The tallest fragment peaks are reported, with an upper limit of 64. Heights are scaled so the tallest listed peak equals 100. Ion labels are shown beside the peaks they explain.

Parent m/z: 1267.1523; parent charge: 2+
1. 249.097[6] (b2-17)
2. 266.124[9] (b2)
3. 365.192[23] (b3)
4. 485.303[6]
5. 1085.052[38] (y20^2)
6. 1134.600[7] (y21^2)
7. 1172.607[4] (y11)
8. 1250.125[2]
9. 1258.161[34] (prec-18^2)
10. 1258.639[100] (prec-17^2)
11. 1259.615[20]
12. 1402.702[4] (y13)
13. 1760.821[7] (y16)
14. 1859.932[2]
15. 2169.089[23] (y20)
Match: QHVPVLVNEDMVGHKLGEFAGTR
Assignment confidence: good, 90%
Alternative assignments: none
PTMs: none | Elemental formula: C111H177N33O33S | Monoisotopic mass: 2532.2907 Da | Precursor mass error: -0.3 ppm | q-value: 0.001 | Taxon: Pseudomonas putida

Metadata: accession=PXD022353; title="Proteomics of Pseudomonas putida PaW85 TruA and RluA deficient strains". Sample organism: Pseudomonas putida KT2440. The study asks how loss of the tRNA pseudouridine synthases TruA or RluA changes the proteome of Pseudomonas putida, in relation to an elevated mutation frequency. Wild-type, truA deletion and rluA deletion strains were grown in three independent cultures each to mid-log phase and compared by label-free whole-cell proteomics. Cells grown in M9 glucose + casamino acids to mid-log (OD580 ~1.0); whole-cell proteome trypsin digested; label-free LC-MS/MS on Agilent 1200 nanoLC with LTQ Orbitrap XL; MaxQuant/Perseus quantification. Conditions of this sample: strain: PaW85 (KT2440 isogenic); material: whole cells; genotype: rluA deletion; medium: M9 glucose + casamino acids; time: mid-log phase. Proteolytic enzyme: trypsin. Spectrometer: LTQ Orbitrap XL.